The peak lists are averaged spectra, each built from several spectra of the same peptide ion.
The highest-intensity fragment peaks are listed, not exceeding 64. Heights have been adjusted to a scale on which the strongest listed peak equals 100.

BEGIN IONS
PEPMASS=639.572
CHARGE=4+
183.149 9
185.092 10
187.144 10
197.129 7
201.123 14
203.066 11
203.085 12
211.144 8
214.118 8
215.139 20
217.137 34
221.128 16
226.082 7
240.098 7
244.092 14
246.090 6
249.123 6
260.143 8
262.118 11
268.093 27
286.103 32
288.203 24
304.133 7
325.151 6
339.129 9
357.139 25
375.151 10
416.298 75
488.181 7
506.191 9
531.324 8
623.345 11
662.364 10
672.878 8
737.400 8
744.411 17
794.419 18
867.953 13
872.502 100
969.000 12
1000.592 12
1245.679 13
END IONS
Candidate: N[+0.9840]STAMLTTFNEVNMKPIMDLRK
How sure: 99%
Monoisotopic mass: 2554.2594 Da
Bonds covered: 14 of 21
Protein: Dihydrolipoyllysine-residue succinyltransferase component of 2-oxoglutarate dehydrogenase complex (sucB, P0AFG6)
Location: 197-218
Species: Escherichia coli
Identified fragments:
872.502: y7
416.298: y3
286.103: b3-H2O
357.139: b4-H2O
215.139: internal-LT
794.419: y13^2
221.128: internal-TF-CO
244.092: internal-NE
867.953: y14^2
1245.679: y10
969.000: y16^2
1000.592: y8
203.085: internal-AM
262.118: internal-FN
203.066: b2
623.345: y10^2
375.151: b4
187.144: internal-LT-CO
662.364: y5
183.149: internal-PI-CO
506.191: b5
672.878: y11^2
214.118: internal-VN
737.400: y12^2
260.143: internal-MK
211.144: internal-PI
531.324: y4
304.133: internal-TAM
488.181: b5-H2O
226.082: internal-NE-H2O
197.129: internal-LT-H2O
246.090: internal-NM
249.123: internal-TF

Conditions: Material from Escherichia coli was analysed. Fragmentation type: HCD.